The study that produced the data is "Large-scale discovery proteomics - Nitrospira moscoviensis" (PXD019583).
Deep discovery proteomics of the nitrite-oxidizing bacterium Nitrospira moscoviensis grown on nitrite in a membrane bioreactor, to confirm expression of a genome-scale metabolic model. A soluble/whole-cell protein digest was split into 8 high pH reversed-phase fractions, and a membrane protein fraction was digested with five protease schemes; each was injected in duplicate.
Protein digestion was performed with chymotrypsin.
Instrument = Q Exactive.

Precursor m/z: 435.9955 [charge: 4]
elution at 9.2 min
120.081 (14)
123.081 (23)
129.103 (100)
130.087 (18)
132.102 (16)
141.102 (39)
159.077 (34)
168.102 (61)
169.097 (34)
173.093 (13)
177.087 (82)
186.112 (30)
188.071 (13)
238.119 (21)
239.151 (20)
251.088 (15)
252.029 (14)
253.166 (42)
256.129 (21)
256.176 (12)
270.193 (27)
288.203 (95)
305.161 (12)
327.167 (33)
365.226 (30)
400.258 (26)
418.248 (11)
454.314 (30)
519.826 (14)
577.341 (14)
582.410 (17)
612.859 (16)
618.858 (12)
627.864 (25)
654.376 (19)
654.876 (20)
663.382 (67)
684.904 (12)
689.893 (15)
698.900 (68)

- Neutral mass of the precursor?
  It comes to 1739.953 Da, via (m/z − 1.00728) × 4.

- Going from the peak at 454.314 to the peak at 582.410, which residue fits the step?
  For a gap of 128.096, the match is lysine (K), with residue mass 128.095.

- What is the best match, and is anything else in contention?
  1. VRVVKKQEADTAAPASA	high, 99%

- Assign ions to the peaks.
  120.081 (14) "unassigned"
123.081 (23) "unassigned"
129.103 (100) "unassigned"
130.087 (18) "unassigned"
132.102 (16) "unassigned"
141.102 (39) "internal-AP-CO"
159.077 (34) "y2-H2O"
168.102 (61) "unassigned"
169.097 (34) "internal-AP"
173.093 (13) "internal-TA"
177.087 (82) "y2"
186.112 (30) "unassigned"
188.071 (13) "unassigned"
238.119 (21) "internal-PAS-H2O"
239.151 (20) "b2-NH3"
251.088 (15) "unassigned"
252.029 (14) "unassigned"
253.166 (42) "unassigned"
256.129 (21) "internal-PAS"
256.176 (12) "b2"
270.193 (27) "unassigned"
288.203 (95) "unassigned"
305.161 (12) "unassigned"
327.167 (33) "y4-H2O"
365.226 (30) "unassigned"
400.258 (26) "unassigned"
418.248 (11) "unassigned"
454.314 (30) "b4"
519.826 (14) "b9^2"
577.341 (14) "b10^2"
582.410 (17) "b5"
612.859 (16) "unassigned"
618.858 (12) "b11-H2O^2"
627.864 (25) "b11^2"
654.376 (19) "b12-H2O^2"
654.876 (20) "b12-H2O^2+i"
663.382 (67) "b12^2"
684.904 (12) "unassigned"
689.893 (15) "b13-H2O^2"
698.900 (68) "b13^2"